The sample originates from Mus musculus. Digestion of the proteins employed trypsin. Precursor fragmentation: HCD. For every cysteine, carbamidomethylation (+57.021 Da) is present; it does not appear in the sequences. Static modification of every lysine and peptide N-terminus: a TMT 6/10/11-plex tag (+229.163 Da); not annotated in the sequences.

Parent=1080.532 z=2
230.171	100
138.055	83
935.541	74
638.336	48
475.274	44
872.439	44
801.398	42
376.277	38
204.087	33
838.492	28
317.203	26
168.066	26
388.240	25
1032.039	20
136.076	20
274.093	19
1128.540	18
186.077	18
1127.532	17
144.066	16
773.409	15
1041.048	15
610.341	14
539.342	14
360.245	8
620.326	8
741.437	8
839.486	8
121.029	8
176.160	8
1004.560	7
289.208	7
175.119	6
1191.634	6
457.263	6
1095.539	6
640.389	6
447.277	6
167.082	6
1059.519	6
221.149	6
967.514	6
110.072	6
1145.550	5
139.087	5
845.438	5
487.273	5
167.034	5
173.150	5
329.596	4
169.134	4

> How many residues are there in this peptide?
Length: 14 residues.

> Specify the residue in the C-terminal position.
K = lysine.

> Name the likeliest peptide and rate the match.
SASYYAWS[Phospho]PPTTYK, 99%

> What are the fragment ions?
136.076 immonium Y
230.171 cleaved tag
289.208 a1
317.203 b1
360.245 a2
376.277 y1
388.240 b2
447.277 a3
457.263 b3-H2O
475.274 b3
539.342 y2
610.341 a4
620.326 b4-H2O
638.336 b4
640.389 y3
741.437 y4
773.409 a5
801.398 b5
838.492 y5
872.439 b6
935.541 y6
1004.560 y7-H3PO4
1127.532 b8-H3PO4
1128.540 b8-H3PO4 iso1

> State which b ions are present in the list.
b1, b2, b3, b4, b5 and b6.

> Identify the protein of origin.
Immunoglobulin-like domain-containing receptor 2 (Ildr2, B5TVM2), residues 577 to 590.

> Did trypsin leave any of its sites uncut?
Zero.